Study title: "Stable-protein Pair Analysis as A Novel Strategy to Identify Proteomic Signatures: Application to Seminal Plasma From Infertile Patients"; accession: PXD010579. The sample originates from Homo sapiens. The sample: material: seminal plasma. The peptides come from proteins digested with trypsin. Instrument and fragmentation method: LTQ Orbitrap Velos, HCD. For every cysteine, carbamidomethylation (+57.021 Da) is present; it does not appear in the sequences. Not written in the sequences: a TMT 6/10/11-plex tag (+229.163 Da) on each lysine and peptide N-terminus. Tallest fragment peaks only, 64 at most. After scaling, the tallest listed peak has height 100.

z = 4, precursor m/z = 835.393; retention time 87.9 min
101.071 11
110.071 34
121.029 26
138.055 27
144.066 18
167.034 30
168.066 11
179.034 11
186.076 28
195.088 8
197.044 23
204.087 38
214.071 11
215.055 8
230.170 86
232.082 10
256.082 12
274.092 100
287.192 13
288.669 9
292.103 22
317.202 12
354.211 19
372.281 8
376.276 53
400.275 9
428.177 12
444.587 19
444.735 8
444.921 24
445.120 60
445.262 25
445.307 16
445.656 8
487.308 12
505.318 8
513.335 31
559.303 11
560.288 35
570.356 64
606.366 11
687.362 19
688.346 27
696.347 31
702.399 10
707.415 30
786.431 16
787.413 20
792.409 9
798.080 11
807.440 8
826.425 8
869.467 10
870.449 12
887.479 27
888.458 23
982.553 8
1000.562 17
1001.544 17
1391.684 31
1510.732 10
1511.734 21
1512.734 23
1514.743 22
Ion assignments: no ion series assigned
Peptide call: none found
Measured neutral mass: 3337.543 Da